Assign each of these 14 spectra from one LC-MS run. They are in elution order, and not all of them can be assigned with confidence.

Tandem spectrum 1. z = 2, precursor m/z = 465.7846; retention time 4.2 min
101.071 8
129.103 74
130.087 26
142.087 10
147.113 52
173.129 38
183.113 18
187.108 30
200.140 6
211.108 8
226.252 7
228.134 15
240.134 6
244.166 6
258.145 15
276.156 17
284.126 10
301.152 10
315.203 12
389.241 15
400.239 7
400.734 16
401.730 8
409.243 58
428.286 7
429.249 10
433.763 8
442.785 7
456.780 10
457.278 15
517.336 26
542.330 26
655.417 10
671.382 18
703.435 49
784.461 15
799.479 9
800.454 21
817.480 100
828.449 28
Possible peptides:
1) INK[Carboxymethyl]KIEK	75%
2) other	25%
Peak assignments: 129.103 y1-H2O, 130.087 y1-NH3, 147.113 y1, 200.140 a2, 211.108 b2-NH3, 228.134 b2, 258.145 y2-H2O, 276.156 y2, 301.152 int(NK[Carboxymethyl]), 315.203 int(K[Carboxymethyl]K), 389.241 y3, 400.239 y6-H2O²⁺, 400.734 y6-NH3²⁺, 409.243 y6²⁺, 428.286 int(K[Carboxymethyl]KI), 429.249 int(NK[Carboxymethyl]K), 456.780 prec-H2O²⁺, 517.336 y4, 542.330 b4, 655.417 b5, 703.435 y5, 784.461 b6, 800.454 y6-NH3, 817.480 y6

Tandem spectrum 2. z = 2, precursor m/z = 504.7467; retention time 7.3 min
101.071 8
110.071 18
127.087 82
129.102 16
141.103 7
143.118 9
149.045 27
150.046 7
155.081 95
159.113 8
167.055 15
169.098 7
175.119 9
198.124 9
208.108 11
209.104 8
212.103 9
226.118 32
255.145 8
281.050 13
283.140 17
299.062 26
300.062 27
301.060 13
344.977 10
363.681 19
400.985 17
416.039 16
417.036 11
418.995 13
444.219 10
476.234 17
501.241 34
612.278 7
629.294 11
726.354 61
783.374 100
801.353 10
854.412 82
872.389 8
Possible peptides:
1) GPAGPQGPRGD	99%
Peak assignments: 101.071 immonium Q, 127.087 a2, 141.103 int(PA-CO), 155.081 b2, 169.098 int(PA), 198.124 a3, 208.108 b3-H2O, 226.118 b3, 255.145 a4, 283.140 b4, 363.681 y7²⁺, 444.219 y4, 476.234 y10²⁺, 501.241 y5, 612.278 y6-NH3, 629.294 y6, 726.354 y7, 783.374 y8, 854.412 y9

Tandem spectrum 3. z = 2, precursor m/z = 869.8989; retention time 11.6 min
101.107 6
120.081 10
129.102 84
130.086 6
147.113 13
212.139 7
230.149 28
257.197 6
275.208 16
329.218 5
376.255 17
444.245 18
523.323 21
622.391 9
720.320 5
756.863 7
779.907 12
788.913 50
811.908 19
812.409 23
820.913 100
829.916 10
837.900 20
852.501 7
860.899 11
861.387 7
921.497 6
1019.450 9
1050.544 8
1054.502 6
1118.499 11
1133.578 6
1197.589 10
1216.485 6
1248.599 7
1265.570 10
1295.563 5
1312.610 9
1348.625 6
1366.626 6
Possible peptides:
1) KTVDM[Oxidation]ES[Phospho]TEVFTKK	65%
2) KTVDM[Oxidation]EST[Phospho]EVFTKK	35%
Same sequence; the site is what is uncertain.
Peak assignments, taking the likeliest candidate: 101.107 a1, 120.081 immonium F, 129.102 y1-H2O, 130.086 y1-NH3, 147.113 y1, 212.139 b2-H2O, 230.149 b2, 257.197 y2-H2O, 275.208 y2, 329.218 b3, 376.255 y3, 444.245 b4, 523.323 y4, 622.391 y5, 720.320 b6, 756.863 y13-H3PO4²⁺, 820.913 prec-H3PO4²⁺, 837.900 prec-CH4SO²⁺, 860.899 prec-H2O²⁺, 861.387 prec-NH3²⁺, 921.497 y8-H3PO4, 1050.544 y9-H3PO4, 1118.499 b10-H3PO4, 1197.589 y10-H3PO4, 1216.485 b10, 1265.570 b11-H3PO4, 1295.563 y10, 1312.610 y11-H3PO4, 1366.626 b12-H3PO4

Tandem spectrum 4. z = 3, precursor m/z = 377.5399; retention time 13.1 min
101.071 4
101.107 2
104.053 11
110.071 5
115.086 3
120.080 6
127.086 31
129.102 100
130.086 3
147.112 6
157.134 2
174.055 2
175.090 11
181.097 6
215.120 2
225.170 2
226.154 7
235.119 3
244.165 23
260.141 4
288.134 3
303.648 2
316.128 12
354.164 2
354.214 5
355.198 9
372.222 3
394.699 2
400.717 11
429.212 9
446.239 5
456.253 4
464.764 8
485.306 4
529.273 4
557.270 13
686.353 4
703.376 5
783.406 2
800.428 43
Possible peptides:
1) AMKPW[Dioxidation]IQPK	90%
Peak assignments: 101.071 immonium Q, 101.107 immonium K, 104.053 immonium M, 129.102 y1-H2O, 130.086 y1-NH3, 147.112 y1, 175.090 a2, 226.154 y2-H2O, 244.165 y2, 354.214 y3-H2O, 355.198 y3-NH3, 372.222 y3, 400.717 y6²⁺, 429.212 int(PW[Dioxidation]I), 456.253 y7-NH3²⁺, 464.764 y7²⁺, 485.306 y4, 557.270 int(PW[Dioxidation]IQ), 686.353 y5-NH3, 703.376 y5, 783.406 y6-NH3, 800.428 y6

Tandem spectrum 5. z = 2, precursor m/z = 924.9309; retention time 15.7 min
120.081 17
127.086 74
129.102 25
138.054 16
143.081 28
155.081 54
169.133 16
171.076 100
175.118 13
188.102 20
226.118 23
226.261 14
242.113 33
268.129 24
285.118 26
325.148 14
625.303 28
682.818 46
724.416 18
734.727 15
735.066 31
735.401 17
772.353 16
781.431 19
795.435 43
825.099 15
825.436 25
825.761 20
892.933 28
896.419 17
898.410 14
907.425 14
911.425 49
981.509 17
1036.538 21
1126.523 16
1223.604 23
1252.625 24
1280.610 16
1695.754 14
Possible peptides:
1) GPP[Oxidation]GPM[Oxidation]GPP[Oxidation]GLAGPP[Oxidation]GESGR	25%
2) GPP[Oxidation]GP[Oxidation]MGPP[Oxidation]GLAGPP[Oxidation]GESGR	5%
3) other	70%
Same sequence; the site is what is uncertain.
Peak assignments, taking the likeliest candidate: 127.086 a2, 155.081 b2, 175.118 y1, 226.118 int(AGP), 268.129 b3, 325.148 b4, 772.353 y8, 892.933 prec-CH4SO²⁺, 896.419 y19²⁺, 1223.604 y13, 1280.610 y14

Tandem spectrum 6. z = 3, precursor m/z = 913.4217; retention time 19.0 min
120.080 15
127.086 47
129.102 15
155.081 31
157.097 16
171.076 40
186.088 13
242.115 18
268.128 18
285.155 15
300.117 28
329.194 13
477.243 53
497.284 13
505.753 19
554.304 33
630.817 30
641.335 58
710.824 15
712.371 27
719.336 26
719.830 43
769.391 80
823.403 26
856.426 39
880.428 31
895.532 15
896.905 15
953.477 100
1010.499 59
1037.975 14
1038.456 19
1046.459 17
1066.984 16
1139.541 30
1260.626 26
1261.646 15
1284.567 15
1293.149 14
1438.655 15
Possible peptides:
1) GFSGLQGPPGPPGS[Phospho]PGEQGPSGASGPAGPR via the M+1 peak	55%
2) GFSGLQGPPGPPGS[Phospho]PGEQ[Deamidated]GPSGASGPAGPR	20%
3) GFS[Phospho]GLQGPPGPPGSPGEQGPSGASGPAGPR via the M+1 peak	10%
Peak assignments, taking the likeliest candidate: 120.080 immonium F, 127.086 int(GP-CO), 155.081 int(GP), 186.088 int(QG), 242.115 int(GPS), 329.194 y3, 477.243 y11²⁺, 497.284 y5, 505.753 y12²⁺, 554.304 y6, 641.335 y7, 712.371 y8, 769.391 y9, 823.403 b9-H2O, 856.426 y10, 880.428 prec-H3PO4³⁺, 953.477 y11, 1010.499 y12

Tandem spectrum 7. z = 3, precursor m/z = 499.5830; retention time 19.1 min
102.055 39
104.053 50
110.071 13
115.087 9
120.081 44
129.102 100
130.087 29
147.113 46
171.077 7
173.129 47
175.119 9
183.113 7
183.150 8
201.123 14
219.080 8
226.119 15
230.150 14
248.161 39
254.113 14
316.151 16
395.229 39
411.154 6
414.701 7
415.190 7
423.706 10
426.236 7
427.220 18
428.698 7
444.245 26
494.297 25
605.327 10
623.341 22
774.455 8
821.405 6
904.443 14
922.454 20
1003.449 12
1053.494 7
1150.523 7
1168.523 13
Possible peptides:
1) KTVDMES[Dehydrated]TEVFTK	35%
2) KTVDMEST[Dehydrated]EVFTK	30%
3) KTVDME[Dehydrated]STEVFTK	25%
Same sequence; the site is what is uncertain.
Peak assignments, taking the likeliest candidate: 102.055 immonium E, 104.053 immonium M, 120.081 immonium F, 129.102 y1-H2O, 130.087 y1-NH3, 147.113 y1, 171.077 int(S[Dehydrated]T), 173.129 int(TV-CO), 183.113 int(TV-H2O), 201.123 int(TV), 230.150 b2, 248.161 y2, 316.151 int(TVD), 395.229 y3, 426.236 b4-H2O, 427.220 b4-NH3, 428.698 b8-H2O²⁺, 444.245 b4, 494.297 y4, 605.327 y5-H2O, 623.341 y5, 904.443 y8-H2O, 922.454 y8, 1003.449 b9, 1053.494 y9, 1168.523 y10

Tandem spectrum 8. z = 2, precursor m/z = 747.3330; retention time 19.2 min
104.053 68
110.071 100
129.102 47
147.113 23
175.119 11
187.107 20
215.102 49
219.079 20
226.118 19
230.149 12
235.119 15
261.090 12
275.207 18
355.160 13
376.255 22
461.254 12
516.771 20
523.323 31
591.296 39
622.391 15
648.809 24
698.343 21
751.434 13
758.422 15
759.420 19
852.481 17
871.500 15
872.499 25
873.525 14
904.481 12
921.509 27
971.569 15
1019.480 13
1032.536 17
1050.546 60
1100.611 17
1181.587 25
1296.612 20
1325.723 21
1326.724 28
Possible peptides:
1) VDMES[Phospho]TEVFTKK	98%
Peak assignments: 104.053 immonium M, 129.102 y1-H2O, 147.113 y1, 187.107 a2, 215.102 b2, 230.149 int(TK), 261.090 int(ME), 275.207 y2, 376.255 y3, 461.254 y8-H3PO4²⁺, 523.323 y4, 591.296 y10-H3PO4²⁺, 622.391 y5, 648.809 y11-H3PO4²⁺, 698.343 prec-H3PO4²⁺, 751.434 y6, 852.481 y7, 921.509 y8-H3PO4, 1019.480 y8, 1050.546 y9-H3PO4, 1181.587 y10-H3PO4, 1296.612 y11-H3PO4

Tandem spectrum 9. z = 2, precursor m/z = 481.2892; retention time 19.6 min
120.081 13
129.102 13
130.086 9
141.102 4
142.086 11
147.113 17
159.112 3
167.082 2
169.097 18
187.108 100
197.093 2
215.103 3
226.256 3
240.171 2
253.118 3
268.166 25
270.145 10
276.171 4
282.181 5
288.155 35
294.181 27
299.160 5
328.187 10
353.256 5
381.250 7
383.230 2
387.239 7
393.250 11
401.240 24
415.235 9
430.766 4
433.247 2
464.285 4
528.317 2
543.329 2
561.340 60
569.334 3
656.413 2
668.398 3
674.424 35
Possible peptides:
1) TK[Carboxymethyl]IPAVFK	75%
2) other	25%
Peak assignments: 120.081 immonium F, 129.102 y1-H2O, 130.086 y1-NH3, 141.102 int(PA-CO), 147.113 y1, 169.097 int(PA), 268.166 int(PAV), 270.145 b2-H2O, 276.171 y2-H2O, 282.181 int(IPA), 288.155 b2, 294.181 y2, 381.250 int(IPAV), 383.230 b3-H2O, 393.250 y3, 401.240 b3, 415.235 int(PAVF), 430.766 y7²⁺, 464.285 y4, 561.340 y5, 569.334 b5, 668.398 b6, 674.424 y6

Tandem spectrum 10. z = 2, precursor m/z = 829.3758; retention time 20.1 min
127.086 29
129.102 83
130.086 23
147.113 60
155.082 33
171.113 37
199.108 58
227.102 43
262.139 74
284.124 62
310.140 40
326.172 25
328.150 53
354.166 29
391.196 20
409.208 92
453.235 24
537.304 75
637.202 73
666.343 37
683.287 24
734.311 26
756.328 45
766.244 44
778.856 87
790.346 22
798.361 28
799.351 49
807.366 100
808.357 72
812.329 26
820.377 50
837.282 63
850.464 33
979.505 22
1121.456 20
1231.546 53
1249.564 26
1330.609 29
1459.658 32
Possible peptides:
1) TPEVDDEALEKFDK with a sodium ion in place of a proton (+21.982 Da); the site is not settled	90%
Peak assignments: 129.102 y1-H2O, 130.086 y1-NH3, 147.113 y1, 171.113 a2, 199.108 b2, 227.102 int(PE), 262.139 y2, 310.140 b3-H2O, 326.172 int(PEV), 328.150 b3, 391.196 y3-H2O, 409.208 y3, 537.304 y4, 666.343 y5, 756.328 b13²⁺, 778.856 y13²⁺, 820.377 prec-H2O²⁺, 850.464 y7, 979.505 y8, 1121.456 b10, 1231.546 y10, 1249.564 b11, 1330.609 y11, 1459.658 y12

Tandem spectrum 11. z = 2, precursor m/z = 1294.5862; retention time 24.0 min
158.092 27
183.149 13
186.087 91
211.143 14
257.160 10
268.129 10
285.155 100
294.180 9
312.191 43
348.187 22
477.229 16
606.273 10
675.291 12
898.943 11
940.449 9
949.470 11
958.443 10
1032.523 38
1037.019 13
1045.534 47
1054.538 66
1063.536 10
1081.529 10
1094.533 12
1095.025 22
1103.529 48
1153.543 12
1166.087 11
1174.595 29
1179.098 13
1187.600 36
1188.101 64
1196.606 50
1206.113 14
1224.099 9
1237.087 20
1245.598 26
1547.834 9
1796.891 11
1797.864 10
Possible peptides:
1) NAVPITPTLNREQLS[Phospho]TS[Phospho]EENSK	30%
2) NAVPITPTLNREQLST[Phospho]S[Phospho]EENSK	25%
3) NAVPITPTLNREQLS[Phospho]T[Phospho]SEENSK	10%
4) NAVPITPT[Phospho]LNREQLSTS[Phospho]EENSK	10%
5) other	25%
Same sequence; the site is what is uncertain.
Peak assignments, taking the likeliest candidate: 158.092 a2, 186.087 b2, 257.160 a3, 268.129 b3-NH3, 285.155 b3, 294.180 int(PIT-H2O), 312.191 int(PIT), 348.187 y3, 477.229 y4, 606.273 y5, 675.291 y6-H3PO4, 1103.529 y19-H3PO4²⁺, 1245.598 prec-H3PO4²⁺

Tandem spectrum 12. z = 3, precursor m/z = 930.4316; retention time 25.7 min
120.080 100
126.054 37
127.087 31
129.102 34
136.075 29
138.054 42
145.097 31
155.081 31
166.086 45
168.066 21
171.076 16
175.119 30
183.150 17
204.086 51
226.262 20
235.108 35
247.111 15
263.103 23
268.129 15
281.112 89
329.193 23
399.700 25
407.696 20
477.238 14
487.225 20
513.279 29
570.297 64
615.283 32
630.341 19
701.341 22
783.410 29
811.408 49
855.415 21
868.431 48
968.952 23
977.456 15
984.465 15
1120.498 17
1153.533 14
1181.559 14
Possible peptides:
1) GRTGDAGPVGPPGPPGPPGPPGPPS[Phospho]AGFDF	60%
2) other	40%
Peak assignments: 120.080 immonium F, 166.086 y1, 235.108 b5-H2O²⁺, 263.103 y2-H2O, 281.112 y2, 487.225 b5, 615.283 b7, 783.410 a9, 811.408 b9, 868.431 b10, 1181.559 b27²⁺

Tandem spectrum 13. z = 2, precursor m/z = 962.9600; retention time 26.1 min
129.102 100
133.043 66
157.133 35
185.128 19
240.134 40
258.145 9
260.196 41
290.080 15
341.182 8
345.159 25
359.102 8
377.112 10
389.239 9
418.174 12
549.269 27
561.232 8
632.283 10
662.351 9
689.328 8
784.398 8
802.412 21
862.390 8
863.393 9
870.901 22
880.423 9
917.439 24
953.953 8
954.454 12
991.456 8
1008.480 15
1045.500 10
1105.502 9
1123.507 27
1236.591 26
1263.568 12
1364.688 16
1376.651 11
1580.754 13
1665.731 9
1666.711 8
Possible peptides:
1) ALC[Carbamidomethyl]SEKLDQW[Dioxidation]LC[Carbamidomethyl]EKL	90%
Peak assignments: 133.043 immonium C(cam), 157.133 a2, 185.128 b2, 240.134 int(EK-H2O), 258.145 int(EK), 260.196 y2, 290.080 int(C[Carbamidomethyl]E), 345.159 b3, 359.102 int(C[Carbamidomethyl]SE-H2O), 377.112 int(C[Carbamidomethyl]SE), 389.239 y3, 418.174 int(C[Carbamidomethyl]EK), 549.269 y4, 561.232 b5, 632.283 b10²⁺, 662.351 y5, 689.328 b6, 784.398 b7-H2O, 802.412 b7, 862.390 y13-NH3²⁺, 863.393 y6-NH3, 870.901 y13²⁺, 880.423 y6, 917.439 b8, 953.953 prec-H2O²⁺, 954.454 prec-NH3²⁺, 991.456 y7-NH3, 1008.480 y7, 1045.500 b9, 1105.502 y8-H2O, 1123.507 y8, 1236.591 y9, 1263.568 b10, 1364.688 y10, 1376.651 b11, 1580.754 y12, 1665.731 b13

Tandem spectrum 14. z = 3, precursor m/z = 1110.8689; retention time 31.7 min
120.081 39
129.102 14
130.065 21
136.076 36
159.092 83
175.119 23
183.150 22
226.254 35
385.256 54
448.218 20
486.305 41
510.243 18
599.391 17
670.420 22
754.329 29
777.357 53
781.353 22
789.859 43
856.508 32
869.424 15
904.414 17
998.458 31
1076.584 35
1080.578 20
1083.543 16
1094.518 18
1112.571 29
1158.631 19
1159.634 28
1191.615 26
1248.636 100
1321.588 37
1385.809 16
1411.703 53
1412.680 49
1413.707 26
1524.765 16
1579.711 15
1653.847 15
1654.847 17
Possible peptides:
1) KGFDPMTPENGFWAVELYGN[Deamidated]GYWALTPLR	99%
Peak assignments: 120.081 immonium F, 136.076 immonium Y, 159.092 immonium W, 175.119 y1, 385.256 y3, 448.218 b4, 486.305 y4, 599.391 y5, 670.420 y6, 754.329 b13²⁺, 777.357 b7, 781.353 b14-NH3²⁺, 789.859 b14²⁺, 856.508 y7, 1076.584 y9, 1191.615 y10, 1248.636 y11, 1321.588 b12, 1411.703 y12, 1524.765 y13, 1653.847 y14, 1654.847 y14 iso1

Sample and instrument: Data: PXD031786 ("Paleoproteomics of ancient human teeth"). The specimen is from Homo sapiens. Experimental condition: material: ancient tooth. The protein sample was treated with trypsin for digestion. The mass spectrometer used for acquisition was Orbitrap Exploris 480.